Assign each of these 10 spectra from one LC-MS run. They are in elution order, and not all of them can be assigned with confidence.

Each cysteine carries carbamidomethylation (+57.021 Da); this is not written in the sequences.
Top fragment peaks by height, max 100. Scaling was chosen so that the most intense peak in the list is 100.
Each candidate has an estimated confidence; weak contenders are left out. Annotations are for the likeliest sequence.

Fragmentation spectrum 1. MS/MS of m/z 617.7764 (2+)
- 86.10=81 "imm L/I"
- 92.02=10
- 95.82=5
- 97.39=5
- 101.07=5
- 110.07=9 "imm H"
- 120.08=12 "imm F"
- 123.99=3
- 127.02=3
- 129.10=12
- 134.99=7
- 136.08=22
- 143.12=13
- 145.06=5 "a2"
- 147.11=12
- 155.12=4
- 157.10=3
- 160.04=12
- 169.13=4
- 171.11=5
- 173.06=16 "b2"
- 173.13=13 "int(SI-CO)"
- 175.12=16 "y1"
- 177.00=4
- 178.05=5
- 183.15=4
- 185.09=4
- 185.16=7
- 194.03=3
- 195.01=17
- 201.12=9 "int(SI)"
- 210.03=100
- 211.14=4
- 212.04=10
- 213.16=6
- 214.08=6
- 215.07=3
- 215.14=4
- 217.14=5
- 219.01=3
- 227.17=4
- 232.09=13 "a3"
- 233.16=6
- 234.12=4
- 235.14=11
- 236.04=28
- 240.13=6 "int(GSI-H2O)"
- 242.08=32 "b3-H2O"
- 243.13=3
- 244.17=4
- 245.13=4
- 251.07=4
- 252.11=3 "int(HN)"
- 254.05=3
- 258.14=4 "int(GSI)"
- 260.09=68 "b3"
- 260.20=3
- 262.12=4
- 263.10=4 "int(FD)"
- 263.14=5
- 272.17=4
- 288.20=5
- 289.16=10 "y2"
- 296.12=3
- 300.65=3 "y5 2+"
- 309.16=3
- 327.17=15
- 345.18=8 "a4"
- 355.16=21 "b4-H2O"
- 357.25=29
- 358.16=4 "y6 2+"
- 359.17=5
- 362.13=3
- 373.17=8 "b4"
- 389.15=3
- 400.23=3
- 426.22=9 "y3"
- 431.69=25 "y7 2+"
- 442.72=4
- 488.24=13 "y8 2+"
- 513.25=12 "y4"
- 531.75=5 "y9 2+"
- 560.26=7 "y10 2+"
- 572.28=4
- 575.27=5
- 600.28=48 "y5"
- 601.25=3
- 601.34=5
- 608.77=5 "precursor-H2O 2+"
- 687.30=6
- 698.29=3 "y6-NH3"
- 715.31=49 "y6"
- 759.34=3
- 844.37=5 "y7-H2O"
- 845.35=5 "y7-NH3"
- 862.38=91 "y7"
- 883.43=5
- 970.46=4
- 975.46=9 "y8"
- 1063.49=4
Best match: DGSIFDSSHNR
P(correct): 0.99
Also possible: -
Modifications: none; Monoisotopic mass: 1233.5374 Da; Matched intensity: 55%; Bond coverage: 10 of 10; Source protein: peptidylprolyl isomerase (PLOB_00037798, A0ABN8PA33); Species: Porites lobata; Precursor neutral mass: 1233.538 Da

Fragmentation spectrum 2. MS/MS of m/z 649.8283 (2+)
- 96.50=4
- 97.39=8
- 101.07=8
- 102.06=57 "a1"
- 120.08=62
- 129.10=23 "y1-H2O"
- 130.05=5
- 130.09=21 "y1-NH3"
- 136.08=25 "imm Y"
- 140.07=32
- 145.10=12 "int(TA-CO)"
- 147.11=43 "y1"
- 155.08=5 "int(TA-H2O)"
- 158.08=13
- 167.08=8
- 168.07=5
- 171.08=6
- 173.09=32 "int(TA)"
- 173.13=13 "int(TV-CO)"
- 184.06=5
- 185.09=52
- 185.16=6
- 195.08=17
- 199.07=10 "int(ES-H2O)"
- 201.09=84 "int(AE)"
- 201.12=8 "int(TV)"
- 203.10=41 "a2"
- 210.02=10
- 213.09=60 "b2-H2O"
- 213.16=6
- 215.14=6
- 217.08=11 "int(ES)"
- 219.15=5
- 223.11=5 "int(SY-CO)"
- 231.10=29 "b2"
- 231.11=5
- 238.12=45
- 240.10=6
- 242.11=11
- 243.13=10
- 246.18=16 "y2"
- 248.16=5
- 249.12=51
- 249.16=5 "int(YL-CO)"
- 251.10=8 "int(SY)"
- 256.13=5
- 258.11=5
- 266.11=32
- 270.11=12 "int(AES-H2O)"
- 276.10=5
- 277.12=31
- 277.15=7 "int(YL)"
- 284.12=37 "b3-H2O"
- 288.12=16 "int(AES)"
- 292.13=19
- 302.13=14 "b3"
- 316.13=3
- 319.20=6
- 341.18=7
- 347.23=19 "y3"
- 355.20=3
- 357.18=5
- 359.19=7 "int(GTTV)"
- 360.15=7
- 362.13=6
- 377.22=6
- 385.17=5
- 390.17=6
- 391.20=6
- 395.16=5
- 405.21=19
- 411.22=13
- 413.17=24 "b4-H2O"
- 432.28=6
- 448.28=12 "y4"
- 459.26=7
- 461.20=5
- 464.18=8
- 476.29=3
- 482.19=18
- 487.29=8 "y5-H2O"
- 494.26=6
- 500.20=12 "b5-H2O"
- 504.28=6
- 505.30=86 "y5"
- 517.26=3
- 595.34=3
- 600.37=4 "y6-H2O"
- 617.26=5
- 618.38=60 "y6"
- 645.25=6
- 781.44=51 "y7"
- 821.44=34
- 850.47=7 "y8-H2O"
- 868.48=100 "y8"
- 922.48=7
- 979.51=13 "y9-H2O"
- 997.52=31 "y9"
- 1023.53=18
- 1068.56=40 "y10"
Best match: ETAESYLGTTVK
P(correct): 0.99
Also possible: -
Modifications: none; Monoisotopic mass: 1297.6402 Da; Matched intensity: 60%; Bond coverage: 10 of 11; Source protein: Uncharacterized protein (PLOB_00031829, A0ABN8NWW7); Species: Porites lobata; Precursor neutral mass: 1297.642 Da

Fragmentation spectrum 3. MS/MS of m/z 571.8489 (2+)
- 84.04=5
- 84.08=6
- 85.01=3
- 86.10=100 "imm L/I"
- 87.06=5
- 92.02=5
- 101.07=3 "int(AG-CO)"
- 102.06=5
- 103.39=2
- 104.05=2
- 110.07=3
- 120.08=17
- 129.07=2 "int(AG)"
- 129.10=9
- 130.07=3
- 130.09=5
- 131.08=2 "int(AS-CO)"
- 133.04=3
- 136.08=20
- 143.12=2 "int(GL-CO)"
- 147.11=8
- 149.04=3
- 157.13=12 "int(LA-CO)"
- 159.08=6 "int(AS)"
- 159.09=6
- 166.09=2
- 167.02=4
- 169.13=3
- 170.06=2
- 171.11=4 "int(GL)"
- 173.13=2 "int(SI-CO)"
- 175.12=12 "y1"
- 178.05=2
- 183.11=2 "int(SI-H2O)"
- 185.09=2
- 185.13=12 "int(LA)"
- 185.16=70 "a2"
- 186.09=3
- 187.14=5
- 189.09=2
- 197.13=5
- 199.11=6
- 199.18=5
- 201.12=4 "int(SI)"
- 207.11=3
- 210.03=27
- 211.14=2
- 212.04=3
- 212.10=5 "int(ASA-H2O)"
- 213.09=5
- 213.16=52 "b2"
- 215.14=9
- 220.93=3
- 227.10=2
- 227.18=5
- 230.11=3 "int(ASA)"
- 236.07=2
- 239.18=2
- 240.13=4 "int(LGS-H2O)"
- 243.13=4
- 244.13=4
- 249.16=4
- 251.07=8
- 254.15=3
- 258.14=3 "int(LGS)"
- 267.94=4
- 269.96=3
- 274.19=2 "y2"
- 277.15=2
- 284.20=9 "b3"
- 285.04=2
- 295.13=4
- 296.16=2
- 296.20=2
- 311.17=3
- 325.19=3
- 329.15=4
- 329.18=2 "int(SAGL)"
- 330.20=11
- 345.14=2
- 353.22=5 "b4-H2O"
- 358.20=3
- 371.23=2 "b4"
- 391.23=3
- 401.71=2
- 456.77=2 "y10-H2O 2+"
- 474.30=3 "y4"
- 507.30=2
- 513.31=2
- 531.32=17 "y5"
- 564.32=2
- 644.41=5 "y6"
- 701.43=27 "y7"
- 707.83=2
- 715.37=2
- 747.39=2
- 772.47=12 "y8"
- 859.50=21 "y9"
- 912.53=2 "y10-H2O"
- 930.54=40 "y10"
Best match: VLASAGLGSIVR
P(correct): 0.99
Also possible: -
Modifications: none; Monoisotopic mass: 1141.6819 Da; Matched intensity: 60%; Bond coverage: 9 of 11; Source protein: Actin-related protein 2/3 complex subunit 5 (PLOB_00020133, A0ABN8RIJ8); Species: Porites lobata; Precursor neutral mass: 1141.683 Da

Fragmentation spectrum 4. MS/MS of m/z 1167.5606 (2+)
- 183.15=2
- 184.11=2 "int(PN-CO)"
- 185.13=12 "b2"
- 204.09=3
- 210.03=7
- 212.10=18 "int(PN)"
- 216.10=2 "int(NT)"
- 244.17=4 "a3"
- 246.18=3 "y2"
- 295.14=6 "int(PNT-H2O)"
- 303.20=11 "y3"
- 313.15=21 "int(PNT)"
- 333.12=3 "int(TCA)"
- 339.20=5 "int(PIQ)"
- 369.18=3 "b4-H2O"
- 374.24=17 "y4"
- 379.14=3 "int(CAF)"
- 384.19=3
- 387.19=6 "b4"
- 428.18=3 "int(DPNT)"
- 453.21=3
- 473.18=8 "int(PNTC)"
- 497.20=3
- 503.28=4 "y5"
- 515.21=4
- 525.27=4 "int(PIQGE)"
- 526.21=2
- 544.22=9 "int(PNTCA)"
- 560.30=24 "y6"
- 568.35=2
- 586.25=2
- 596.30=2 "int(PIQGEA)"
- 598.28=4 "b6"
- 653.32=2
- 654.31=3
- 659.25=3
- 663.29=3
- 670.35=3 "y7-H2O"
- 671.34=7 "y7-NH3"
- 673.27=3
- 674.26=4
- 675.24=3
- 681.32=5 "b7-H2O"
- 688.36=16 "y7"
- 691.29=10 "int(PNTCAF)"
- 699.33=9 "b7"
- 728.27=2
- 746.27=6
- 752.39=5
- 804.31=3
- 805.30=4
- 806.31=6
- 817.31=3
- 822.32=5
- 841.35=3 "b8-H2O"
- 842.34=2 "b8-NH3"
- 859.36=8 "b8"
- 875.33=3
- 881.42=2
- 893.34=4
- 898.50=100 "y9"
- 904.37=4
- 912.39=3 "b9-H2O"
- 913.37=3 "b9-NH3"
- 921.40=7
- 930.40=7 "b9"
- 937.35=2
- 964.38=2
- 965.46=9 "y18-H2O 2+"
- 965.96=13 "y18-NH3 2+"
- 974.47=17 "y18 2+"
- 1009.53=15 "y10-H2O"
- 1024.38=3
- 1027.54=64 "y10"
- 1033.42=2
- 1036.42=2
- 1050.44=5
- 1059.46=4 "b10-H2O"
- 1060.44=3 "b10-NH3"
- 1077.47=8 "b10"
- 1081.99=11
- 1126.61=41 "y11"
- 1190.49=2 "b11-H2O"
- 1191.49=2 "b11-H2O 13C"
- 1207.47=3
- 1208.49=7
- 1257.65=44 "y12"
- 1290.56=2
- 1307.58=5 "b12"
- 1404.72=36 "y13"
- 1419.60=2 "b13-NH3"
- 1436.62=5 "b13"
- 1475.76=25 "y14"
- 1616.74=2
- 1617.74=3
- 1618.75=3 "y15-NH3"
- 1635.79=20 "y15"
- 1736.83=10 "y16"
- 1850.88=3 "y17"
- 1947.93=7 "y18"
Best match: AISDPNTCAFMVEPIQGEAGVK
P(correct): 0.99
Also possible: -
Modifications: only the fixed ones; Monoisotopic mass: 2333.1032 Da; Matched intensity: 82%; Bond coverage: 17 of 21; Source protein: Ornithine aminotransferase (PLOB_00032001, A0ABN8NYW0); Species: Porites lobata; Precursor neutral mass: 2333.107 Da

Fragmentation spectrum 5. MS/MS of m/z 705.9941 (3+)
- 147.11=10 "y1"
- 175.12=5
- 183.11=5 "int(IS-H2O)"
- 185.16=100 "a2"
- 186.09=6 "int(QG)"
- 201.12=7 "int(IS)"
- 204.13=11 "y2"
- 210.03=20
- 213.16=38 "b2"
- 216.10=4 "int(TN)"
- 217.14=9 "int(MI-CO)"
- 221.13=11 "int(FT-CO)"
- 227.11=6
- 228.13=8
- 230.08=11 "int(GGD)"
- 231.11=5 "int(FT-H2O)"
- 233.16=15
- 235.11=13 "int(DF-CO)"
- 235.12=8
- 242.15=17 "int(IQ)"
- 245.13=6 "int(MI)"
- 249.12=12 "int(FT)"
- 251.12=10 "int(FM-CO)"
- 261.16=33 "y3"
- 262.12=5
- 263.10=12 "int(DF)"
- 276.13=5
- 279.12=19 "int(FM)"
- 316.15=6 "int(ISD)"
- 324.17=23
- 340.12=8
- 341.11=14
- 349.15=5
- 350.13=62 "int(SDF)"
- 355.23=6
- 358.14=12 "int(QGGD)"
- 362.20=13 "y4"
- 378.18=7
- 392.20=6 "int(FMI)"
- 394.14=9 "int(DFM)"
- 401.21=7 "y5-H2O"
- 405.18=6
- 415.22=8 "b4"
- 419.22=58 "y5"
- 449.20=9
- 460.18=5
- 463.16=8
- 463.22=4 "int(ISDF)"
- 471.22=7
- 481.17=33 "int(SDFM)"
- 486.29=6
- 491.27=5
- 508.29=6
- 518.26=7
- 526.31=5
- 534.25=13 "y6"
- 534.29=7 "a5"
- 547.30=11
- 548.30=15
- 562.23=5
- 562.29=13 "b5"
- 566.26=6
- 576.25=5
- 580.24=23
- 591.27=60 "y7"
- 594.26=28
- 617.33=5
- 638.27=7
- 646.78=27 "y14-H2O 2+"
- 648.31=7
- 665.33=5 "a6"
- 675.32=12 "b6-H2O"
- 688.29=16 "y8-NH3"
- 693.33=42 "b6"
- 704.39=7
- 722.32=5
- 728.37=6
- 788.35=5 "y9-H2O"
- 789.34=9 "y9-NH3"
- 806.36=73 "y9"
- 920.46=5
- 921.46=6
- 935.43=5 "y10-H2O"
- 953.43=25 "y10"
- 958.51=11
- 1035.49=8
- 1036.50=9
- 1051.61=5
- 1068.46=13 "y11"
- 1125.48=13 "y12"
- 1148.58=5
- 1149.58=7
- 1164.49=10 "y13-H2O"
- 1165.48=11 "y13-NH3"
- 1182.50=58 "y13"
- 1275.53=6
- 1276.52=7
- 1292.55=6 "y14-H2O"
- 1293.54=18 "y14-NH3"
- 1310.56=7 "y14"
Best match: VISDFMIQGGDFTNGDGTGGK
P(correct): 0.99
Also possible: -
Modifications: none; Monoisotopic mass: 2114.9579 Da; Matched intensity: 72%; Bond coverage: 17 of 20; Source protein: peptidylprolyl isomerase (PLOB_00037166, A0ABN8S6R6); Species: Porites lobata; Precursor neutral mass: 2114.960 Da

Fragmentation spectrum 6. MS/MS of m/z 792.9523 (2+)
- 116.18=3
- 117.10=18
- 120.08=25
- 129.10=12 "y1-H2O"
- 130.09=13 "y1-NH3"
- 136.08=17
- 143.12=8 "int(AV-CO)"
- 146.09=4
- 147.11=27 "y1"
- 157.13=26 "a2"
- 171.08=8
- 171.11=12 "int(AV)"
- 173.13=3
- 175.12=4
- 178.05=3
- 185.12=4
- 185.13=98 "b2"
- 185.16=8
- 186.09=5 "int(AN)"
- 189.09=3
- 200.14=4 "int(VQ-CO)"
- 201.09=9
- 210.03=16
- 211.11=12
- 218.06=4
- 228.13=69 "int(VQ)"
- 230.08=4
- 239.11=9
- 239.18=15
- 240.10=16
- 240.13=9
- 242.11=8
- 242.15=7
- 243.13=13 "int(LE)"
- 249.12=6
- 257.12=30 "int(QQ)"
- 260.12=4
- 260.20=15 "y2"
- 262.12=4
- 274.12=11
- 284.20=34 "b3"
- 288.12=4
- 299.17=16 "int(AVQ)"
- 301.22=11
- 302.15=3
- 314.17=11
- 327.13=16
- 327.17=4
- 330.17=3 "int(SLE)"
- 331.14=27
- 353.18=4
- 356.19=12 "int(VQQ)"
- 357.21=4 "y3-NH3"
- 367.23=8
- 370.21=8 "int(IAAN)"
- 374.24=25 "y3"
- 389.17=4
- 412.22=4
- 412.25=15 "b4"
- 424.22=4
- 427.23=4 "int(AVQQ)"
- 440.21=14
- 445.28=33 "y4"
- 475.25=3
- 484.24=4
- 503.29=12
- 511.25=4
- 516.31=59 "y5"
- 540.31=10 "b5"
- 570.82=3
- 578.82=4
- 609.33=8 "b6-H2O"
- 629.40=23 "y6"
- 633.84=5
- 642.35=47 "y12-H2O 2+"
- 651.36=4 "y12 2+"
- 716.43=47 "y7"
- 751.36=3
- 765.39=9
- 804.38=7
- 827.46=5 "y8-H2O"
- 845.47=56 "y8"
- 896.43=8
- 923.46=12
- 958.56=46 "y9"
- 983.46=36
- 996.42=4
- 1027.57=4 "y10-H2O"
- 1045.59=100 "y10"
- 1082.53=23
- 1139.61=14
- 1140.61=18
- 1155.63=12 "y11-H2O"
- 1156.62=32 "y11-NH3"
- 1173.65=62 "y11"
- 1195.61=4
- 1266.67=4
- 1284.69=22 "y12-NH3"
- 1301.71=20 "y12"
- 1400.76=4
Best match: LAVQQSLESIAANIK
P(correct): 0.99
Also possible: -
Modifications: none; Monoisotopic mass: 1583.8883 Da; Matched intensity: 66%; Bond coverage: 13 of 14; Source protein: Aminopeptidase (PLOB_00050145, A0ABN8Q1J9); Species: Porites lobata; Precursor neutral mass: 1583.890 Da

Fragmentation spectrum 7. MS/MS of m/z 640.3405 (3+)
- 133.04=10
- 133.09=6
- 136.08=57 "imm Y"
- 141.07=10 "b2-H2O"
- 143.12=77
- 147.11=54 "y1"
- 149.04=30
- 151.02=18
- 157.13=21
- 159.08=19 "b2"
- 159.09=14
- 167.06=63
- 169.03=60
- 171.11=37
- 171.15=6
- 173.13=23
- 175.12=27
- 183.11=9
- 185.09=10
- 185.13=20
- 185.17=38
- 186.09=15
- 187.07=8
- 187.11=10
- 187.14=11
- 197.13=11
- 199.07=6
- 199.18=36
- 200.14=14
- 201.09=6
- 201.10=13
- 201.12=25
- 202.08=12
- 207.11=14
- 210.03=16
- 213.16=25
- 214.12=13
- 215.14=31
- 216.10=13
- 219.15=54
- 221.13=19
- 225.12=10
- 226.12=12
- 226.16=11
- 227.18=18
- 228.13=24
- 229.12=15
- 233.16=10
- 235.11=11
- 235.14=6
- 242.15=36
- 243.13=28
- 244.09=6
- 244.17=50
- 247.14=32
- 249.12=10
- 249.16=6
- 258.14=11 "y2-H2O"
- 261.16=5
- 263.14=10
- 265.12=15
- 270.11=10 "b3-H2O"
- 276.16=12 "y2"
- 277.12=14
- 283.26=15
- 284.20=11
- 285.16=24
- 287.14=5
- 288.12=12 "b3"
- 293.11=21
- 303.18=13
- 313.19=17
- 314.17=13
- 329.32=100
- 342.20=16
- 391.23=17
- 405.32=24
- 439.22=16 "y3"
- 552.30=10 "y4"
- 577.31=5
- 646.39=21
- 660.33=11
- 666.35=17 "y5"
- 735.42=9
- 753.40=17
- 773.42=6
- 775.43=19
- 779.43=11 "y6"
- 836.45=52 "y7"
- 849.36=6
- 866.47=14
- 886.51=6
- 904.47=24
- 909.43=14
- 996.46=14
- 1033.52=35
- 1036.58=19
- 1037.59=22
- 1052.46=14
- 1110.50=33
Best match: GTELNLGVDALGLNIYEK
P(correct): 0.90
Also possible: -
Modifications: none; Monoisotopic mass: 1918.0048 Da; Matched intensity: 15%; Bond coverage: 9 of 17; Source protein: FERM domain-containing protein (PLOB_00032309, A0ABN8NYM4); Species: Porites lobata; Precursor neutral mass: 1918.000 Da

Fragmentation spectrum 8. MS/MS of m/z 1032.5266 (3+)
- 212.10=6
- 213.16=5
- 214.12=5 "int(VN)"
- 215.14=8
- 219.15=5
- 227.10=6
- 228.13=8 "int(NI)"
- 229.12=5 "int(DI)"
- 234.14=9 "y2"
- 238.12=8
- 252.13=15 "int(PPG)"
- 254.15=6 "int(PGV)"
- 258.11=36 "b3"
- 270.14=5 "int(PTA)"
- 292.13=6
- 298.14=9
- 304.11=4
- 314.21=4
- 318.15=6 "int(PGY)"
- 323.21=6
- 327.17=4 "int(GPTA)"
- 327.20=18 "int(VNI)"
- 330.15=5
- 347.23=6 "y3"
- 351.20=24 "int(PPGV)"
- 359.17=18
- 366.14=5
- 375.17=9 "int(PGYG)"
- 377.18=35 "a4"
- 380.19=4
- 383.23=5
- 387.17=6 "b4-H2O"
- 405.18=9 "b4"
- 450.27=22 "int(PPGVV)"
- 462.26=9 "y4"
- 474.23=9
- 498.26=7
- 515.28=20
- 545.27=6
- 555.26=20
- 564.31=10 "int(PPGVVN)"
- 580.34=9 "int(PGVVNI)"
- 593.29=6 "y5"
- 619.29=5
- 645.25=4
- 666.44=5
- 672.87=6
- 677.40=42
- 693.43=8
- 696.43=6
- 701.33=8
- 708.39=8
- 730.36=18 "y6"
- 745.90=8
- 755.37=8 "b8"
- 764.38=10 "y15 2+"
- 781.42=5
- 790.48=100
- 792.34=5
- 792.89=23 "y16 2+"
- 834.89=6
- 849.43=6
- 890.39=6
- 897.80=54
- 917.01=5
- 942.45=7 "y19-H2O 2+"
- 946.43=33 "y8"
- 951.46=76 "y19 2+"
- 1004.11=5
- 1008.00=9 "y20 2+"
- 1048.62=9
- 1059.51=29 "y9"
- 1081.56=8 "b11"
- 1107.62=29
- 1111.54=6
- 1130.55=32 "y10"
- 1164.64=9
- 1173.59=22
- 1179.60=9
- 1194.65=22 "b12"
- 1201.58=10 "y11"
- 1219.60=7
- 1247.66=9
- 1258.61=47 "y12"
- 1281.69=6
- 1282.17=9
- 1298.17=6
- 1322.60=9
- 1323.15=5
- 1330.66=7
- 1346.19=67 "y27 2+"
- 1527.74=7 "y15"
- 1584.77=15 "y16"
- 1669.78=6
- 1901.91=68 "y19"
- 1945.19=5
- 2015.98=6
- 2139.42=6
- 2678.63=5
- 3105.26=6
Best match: EAGFPPGVVNIIPGYGPTAGAAISEHMDISK
P(correct): 0.99
Also possible: -
Modifications: none; Monoisotopic mass: 3094.5434 Da; Matched intensity: 54%; Bond coverage: 17 of 30; Source protein: Aldehyde dehydrogenase domain-containing protein (PLOB_00020019, A0ABN8RKQ5); Species: Porites lobata; Precursor neutral mass: 3094.558 Da

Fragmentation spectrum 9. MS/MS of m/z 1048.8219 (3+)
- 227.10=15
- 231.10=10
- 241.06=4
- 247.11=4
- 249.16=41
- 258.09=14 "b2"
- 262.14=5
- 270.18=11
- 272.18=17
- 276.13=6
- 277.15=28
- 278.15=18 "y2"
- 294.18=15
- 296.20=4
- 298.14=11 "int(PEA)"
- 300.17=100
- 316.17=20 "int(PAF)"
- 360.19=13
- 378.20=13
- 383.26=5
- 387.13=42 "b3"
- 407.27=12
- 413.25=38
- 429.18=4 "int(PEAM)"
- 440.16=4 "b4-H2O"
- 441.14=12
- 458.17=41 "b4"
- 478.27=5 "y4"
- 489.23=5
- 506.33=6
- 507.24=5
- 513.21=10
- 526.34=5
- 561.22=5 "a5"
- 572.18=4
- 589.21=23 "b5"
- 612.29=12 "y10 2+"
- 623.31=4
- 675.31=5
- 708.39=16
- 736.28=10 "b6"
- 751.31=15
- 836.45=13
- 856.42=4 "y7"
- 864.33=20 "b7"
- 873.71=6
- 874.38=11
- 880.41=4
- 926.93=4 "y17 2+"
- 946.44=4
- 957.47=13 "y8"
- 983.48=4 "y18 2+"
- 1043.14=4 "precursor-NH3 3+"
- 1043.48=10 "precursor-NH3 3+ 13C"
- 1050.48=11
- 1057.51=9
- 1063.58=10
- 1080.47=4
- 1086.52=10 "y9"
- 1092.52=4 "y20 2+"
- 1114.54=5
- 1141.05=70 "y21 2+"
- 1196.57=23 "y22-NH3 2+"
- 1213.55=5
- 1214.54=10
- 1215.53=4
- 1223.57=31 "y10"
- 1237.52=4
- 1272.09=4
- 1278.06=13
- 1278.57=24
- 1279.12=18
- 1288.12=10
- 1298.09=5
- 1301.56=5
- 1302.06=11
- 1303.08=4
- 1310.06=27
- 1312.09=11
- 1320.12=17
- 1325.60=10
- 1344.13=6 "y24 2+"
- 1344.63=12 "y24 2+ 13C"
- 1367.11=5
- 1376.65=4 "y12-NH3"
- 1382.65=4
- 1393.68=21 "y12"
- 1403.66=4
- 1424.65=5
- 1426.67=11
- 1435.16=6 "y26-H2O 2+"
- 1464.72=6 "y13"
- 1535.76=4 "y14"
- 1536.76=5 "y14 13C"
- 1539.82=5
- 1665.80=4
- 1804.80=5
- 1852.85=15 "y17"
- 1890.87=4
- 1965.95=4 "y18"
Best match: CPEAMFQPAFLGMEAAGIHETTYNSIMK
P(correct): 0.90
Also possible: -
Modifications: only the fixed ones; Monoisotopic mass: 3143.4225 Da; Matched intensity: 40%; Bond coverage: 18 of 27; Precursor neutral mass: 3143.444 Da

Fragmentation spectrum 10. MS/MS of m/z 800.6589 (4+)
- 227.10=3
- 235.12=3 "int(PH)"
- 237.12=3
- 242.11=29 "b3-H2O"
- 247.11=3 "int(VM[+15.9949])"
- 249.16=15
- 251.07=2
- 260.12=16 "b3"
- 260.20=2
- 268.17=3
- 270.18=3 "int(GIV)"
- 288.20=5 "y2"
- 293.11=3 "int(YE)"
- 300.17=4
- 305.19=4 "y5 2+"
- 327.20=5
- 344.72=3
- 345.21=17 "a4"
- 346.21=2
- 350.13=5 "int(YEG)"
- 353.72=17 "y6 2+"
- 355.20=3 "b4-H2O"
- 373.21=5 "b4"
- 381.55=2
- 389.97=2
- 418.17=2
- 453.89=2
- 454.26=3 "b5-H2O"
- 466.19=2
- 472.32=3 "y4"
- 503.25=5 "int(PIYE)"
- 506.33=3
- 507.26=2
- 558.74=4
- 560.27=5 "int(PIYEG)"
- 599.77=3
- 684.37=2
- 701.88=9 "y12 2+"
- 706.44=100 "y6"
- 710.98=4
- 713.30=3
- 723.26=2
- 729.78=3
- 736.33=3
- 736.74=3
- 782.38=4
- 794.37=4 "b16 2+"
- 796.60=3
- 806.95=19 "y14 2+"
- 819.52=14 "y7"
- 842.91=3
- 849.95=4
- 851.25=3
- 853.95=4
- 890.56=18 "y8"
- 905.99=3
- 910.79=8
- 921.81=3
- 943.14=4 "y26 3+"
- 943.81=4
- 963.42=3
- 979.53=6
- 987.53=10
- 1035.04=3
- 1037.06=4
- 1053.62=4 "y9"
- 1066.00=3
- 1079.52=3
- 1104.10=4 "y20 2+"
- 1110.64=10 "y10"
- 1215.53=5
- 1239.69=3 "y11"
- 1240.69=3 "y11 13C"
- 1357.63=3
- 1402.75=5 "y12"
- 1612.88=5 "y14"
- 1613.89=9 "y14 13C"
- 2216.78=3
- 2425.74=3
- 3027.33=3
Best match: TTGIVM[+15.9949]DSGDGVTHTVPIYEGYALPHAIIR
P(correct): 0.50
Also possible: TTGIVM[+15.9949]DSGDGVTHTVPIYEGYALPHAILR (confidence 0.50)
Leucine and isoleucine cannot be told apart here.
Precursor neutral mass: 3198.606 Da

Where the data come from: The sample material stems from Porites lobata. Experimental condition: material: coral fragment; extract: host S9 post-mitochondrial protein fraction, tryptic digest. Enzyme: trypsin. Fragment spectra were generated by HCD and measured on Q Exactive.